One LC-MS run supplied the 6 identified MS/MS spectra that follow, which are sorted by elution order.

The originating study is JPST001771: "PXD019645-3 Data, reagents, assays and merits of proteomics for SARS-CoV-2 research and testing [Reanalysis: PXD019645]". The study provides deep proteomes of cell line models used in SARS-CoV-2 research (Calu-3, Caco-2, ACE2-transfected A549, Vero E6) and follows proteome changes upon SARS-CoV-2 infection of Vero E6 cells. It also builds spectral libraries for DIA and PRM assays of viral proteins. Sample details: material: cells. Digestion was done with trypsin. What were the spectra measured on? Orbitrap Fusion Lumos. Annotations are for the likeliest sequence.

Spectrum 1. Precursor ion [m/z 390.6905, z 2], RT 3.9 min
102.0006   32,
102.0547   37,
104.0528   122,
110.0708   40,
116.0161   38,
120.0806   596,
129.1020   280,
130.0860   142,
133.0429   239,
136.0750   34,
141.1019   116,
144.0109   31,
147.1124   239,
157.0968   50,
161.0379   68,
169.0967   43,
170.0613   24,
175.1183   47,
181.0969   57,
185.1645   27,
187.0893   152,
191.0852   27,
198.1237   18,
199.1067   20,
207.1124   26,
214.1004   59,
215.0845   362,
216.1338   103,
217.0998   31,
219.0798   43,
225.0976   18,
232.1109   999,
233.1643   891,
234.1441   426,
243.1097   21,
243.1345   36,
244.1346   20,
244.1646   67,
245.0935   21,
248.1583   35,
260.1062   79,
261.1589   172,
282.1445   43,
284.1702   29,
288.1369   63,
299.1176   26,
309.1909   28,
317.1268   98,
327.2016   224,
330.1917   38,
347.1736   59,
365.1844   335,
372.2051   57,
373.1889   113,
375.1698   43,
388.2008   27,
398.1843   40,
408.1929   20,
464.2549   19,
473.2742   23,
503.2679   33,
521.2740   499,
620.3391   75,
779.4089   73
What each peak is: 147.1124 [y1 +K], 234.1441 [y2 +S], 365.1844 [y3 +M], 464.2549 [y4 +V], 521.2740 [y5 +G], 620.3391 [y6 +V], 260.1062 [b2 +C(cam)V], 317.1268 [b3 +G], 129.1020 [y1-H2O], 130.0860 [y1-NH3], 216.1338 [y2-H2O], 347.1736 [y3-H2O], 503.2679 [y5-H2O], 299.1176 [b3-H2O], 398.1843 [b4-H2O], 133.0429 [a1], 232.1109 [a2], 157.0968 [internal VG], 191.0852 [internal MS-CO], 219.0798 [internal MS], 288.1369 [internal GVM], 375.1698 [internal GVMS], 104.0528 [M immonium]
Peptide candidates:
- C(cam)VGVMSK (prob. 99%)
Molecular formula: C31H57N9O10S2; Precursor mass error: -0.7 ppm; Bonds covered: 6 of 6

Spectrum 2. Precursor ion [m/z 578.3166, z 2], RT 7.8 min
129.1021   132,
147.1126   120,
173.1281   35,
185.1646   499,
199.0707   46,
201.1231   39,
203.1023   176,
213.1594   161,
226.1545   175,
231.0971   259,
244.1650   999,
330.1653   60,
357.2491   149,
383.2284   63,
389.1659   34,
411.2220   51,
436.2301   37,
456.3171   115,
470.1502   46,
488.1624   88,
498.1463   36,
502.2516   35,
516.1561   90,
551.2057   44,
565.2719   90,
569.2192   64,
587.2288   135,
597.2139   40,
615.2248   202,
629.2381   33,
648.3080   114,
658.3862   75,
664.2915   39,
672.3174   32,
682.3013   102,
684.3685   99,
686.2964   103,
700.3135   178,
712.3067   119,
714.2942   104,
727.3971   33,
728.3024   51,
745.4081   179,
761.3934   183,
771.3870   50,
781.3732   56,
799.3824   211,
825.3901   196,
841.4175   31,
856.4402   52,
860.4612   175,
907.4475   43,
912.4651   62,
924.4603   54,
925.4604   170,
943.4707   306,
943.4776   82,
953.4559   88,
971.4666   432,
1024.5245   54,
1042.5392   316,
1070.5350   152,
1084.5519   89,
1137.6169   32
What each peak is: 147.1126 [y1 +K], 244.1650 [y2 +P], 357.2491 [y3 +I], 1042.5392 [y9], 686.2964 [b6], 799.3824 [b7 +I], 912.4651 [b8 +I], 129.1021 [y1-H2O], 226.1545 [y2-H2O], 1024.5245 [y9-H2O], 781.3732 [b7-H2O], 771.3870 [a7]
Peptide candidates:
- IEEEANIIPK (prob. 95%)
Molecular formula: C51H86N12O18; Precursor mass error: +0.3 ppm; Bonds covered: 5 of 9

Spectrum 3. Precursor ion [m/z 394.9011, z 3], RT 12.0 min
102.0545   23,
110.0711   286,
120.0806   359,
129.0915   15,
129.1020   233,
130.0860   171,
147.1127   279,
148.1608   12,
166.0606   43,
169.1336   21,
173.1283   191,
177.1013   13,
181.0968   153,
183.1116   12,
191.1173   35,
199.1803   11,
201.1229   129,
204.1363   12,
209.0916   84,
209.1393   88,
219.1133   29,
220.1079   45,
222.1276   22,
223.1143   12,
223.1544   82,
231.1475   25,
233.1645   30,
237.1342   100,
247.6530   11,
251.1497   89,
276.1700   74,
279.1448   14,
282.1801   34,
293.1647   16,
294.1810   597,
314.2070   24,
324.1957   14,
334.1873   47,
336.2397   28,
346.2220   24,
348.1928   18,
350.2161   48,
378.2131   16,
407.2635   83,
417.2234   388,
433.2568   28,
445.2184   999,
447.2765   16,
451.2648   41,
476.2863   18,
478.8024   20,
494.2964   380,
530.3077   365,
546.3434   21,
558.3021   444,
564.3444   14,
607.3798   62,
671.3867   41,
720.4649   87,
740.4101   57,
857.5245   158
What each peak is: 147.1127 [y1 +K], 294.1810 [y2 +F], 407.2635 [y3 +L], 204.1363 [y3 2+], 494.2964 [y4 +S], 247.6530 [y4 2+], 607.3798 [y5 +L], 720.4649 [y6 +L], 857.5245 [y7 +H], 478.8024 [y8 2+ +V], 129.1020 [y1-H2O], 130.0860 [y1-NH3], 276.1700 [y2-H2O], 476.2863 [y4-H2O], 209.0916 [b2-H2O], 445.2184 [b4-H2O], 223.1143 [b4-H2O 2+], 558.3021 [b5-H2O], 671.3867 [b6-H2O], 102.0545 [a1], 173.1283 [internal LS-CO], 183.1116 [internal LS-H2O], 201.1229 [internal LS], 209.1393 [internal VH-CO], 223.1544 [internal HL-CO], 237.1342 [internal VH], 251.1497 [internal HL], 314.2070 [internal LLS], 334.1873 [internal PVH], 348.1928 [internal SLF], 350.2161 [internal VHL], 451.2648 [internal HLLS], 110.0711 [H immonium], 120.0806 [F immonium]
Peptide candidates:
- EPVHLLSLFK (prob. 99%)
Molecular formula: C57H91N13O14; Precursor mass error: +0.5 ppm; Bonds covered: 8 of 9

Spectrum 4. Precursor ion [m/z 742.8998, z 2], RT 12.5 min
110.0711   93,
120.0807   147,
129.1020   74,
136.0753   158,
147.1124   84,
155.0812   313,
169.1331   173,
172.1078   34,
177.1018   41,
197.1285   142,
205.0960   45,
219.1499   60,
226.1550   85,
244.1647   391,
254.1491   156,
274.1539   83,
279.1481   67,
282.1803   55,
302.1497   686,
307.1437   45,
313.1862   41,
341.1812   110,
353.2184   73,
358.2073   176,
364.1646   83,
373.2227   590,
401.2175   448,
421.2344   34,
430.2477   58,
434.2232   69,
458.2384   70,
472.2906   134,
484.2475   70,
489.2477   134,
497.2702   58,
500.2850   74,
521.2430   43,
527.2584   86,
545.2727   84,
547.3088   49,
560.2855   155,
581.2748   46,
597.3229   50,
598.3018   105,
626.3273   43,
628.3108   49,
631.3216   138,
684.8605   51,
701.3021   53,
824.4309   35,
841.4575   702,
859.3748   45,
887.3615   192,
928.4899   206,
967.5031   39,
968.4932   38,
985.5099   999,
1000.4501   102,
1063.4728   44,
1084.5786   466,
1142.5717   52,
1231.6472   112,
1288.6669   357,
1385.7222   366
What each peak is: 147.1124 [y1 +K], 244.1647 [y2 +P], 358.2073 [y3 +N], 489.2477 [y4 +M], 560.2855 [y5 +A], 631.3216 [y6 +A], 841.4575 [y8 +PL], 421.2344 [y8 2+], 928.4899 [y9 +S], 985.5099 [y10 +G], 1084.5786 [y11 +V], 1231.6472 [y12 +F], 1288.6669 [y13 +G], 1385.7222 [y14 +P], 197.1285 [b2 +VP], 254.1491 [b3 +G], 401.2175 [b4 +F], 500.2850 [b5 +V], 129.1020 [y1-H2O], 341.1812 [y3-NH3], 824.4309 [y8-NH3], 967.5031 [y10-H2O], 968.4932 [y10-NH3], 626.3273 [b7-H2O], 169.1331 [a2], 226.1550 [a3], 373.2227 [a4], 472.2906 [a5], 155.0812 [internal PG], 177.1018 [internal GF-CO], 205.0960 [internal GF], 282.1803 [internal PLA], 302.1497 [internal PGF], 353.2184 [internal PLAA], 458.2384 [internal PGFVG], 545.2727 [internal PGFVGS], 598.3018 [internal PLAAMN], 120.0807 [F immonium]
Peptide candidates:
- VPGFVGSPLAAMNPK (prob. 99%)
Molecular formula: C68H109N17O18S; Precursor mass error: -0.5 ppm; Bonds covered: 13 of 14

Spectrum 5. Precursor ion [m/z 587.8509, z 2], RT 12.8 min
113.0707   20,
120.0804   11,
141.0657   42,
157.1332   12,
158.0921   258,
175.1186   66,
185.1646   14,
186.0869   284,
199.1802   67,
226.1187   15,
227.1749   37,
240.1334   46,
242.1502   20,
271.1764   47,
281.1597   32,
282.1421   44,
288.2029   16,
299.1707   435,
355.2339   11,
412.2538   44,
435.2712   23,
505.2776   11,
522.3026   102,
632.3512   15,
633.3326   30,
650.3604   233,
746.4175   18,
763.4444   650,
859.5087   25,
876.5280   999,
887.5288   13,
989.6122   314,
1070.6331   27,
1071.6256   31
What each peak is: 175.1186 [y1 +R], 288.2029 [y2 +I], 435.2712 [y3 +F], 522.3026 [y4 +S], 650.3604 [y5 +Q], 763.4444 [y6 +I], 876.5280 [y7 +I], 989.6122 [y8 +I], 186.0869 [b2 +NA], 299.1707 [b3 +I], 412.2538 [b4 +I], 505.2776 [y4-NH3], 632.3512 [y5-H2O], 633.3326 [y5-NH3], 746.4175 [y6-NH3], 859.5087 [y7-NH3], 281.1597 [b3-H2O], 282.1421 [b3-NH3], 158.0921 [a2], 271.1764 [a3], 199.1802 [internal II-CO], 227.1749 [internal II], 242.1502 [internal IQ], 355.2339 [internal IIQ], 120.0804 [F immonium]
Peptide candidates:
- NAIIIQSFIR (prob. 99%)
Molecular formula: C54H91N15O14; Precursor mass error: +0.2 ppm; Bonds covered: 8 of 9

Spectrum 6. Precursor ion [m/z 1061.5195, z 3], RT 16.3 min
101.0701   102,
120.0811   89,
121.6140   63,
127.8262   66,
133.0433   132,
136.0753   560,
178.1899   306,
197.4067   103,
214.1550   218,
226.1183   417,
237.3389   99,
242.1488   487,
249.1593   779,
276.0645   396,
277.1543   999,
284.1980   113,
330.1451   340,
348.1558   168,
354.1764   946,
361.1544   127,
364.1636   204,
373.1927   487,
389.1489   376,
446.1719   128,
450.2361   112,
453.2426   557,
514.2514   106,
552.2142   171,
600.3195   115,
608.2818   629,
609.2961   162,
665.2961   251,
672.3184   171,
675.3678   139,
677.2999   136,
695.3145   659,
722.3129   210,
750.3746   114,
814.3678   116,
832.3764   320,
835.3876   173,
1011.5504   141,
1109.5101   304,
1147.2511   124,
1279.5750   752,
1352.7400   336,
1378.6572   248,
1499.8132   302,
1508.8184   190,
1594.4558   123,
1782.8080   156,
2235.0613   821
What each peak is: 364.1636 [y3 +GC(cam)K], 608.2818 [y5 +PF], 695.3145 [y6 +S], 348.1558 [y6 2+], 832.3764 [y7 +H], 1279.5750 [y11], 1378.6572 [y12 +V], 1782.8080 [y15 +FQE], 2235.0613 [y19], 277.1543 [b2 +IY], 665.2961 [b5 +LC(cam)D], 835.3876 [b7 +IG], 677.2999 [y6-H2O], 814.3678 [y7-H2O], 1109.5101 [y19-NH3 2+], 249.1593 [a2], 226.1183 [internal PQ], 276.0645 [internal C(cam)D], 284.1980 [internal IGI], 354.1764 [internal PQQ], 389.1489 [internal LC(cam)D], 446.1719 [internal C(cam)DIG], 453.2426 [internal PQQV], 101.0701 [Q immonium], 120.0811 [F immonium], 133.0433 [C(cam) immonium], 136.0753 [Y immonium]
Peptide candidates:
- IYLC(cam)DIGIPQQVFQEVGINYHSPFGC(cam)K (prob. 90%)
Molecular formula: C145H216N36O41S2; Precursor mass error: +0.0 ppm; Bonds covered: 11 of 26